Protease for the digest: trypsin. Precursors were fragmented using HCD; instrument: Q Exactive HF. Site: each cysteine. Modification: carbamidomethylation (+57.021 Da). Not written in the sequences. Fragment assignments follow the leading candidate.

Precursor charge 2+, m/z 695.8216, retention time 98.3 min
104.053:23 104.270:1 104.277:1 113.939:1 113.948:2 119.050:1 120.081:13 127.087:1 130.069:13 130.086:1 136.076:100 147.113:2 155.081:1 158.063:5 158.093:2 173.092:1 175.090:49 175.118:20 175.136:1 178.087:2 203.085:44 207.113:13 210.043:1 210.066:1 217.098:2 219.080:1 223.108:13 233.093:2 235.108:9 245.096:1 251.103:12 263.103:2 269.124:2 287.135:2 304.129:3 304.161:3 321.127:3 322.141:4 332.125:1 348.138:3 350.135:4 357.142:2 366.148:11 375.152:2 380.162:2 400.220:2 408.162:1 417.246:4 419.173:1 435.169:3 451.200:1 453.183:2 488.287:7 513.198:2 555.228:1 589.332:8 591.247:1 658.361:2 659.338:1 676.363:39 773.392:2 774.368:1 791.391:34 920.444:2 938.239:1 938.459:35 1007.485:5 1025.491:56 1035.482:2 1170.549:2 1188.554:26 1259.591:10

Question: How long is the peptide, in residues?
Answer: It has 12 residues.

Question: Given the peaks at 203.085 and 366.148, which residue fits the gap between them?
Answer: For a gap of 163.063, the match is tyrosine (Y), with residue mass 163.063.

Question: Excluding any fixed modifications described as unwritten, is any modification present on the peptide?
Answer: Nope.

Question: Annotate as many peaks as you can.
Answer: immonium M = 104.053, immonium F = 120.081, immonium Y = 136.076, internal-TA-H2O = 155.081, y_1-NH3 = 158.093, internal-TA = 173.092, a_2 = 175.090, y_1 = 175.118, b_2 = 203.085, internal-AY-CO = 207.113, internal-YS-CO = 223.108, internal-YS-H2O = 233.093, internal-AY = 235.108, internal-YS = 251.103, internal-FD = 263.103, y_2-NH3 = 287.135, internal-AYS-H2O = 304.129, y_2 = 304.161, internal-AYS = 322.141, internal-SFD-H2O = 332.125, b_3-H2O = 348.138, internal-SFD = 350.135, b_3 = 366.148, internal-DSTA = 375.152, y_3-NH3 = 400.220, y_3 = 417.246, b_4-H2O = 435.169, b_4 = 453.183, y_4 = 488.287, internal-YSFD = 513.198, y_5 = 589.332, y_6-NH3 = 659.338, y_6 = 676.363, y_7-NH3 = 774.368, y_7 = 791.391, y_8-H2O = 920.444, y_8 = 938.459, y_9-H2O = 1007.485, y_9 = 1025.491, y_10-H2O = 1170.549, y_10 = 1188.554, y_11 = 1259.591

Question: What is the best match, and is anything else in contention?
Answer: MAYSFDSTALER
Estimated confidence: almost certain
Alternative assignments: none close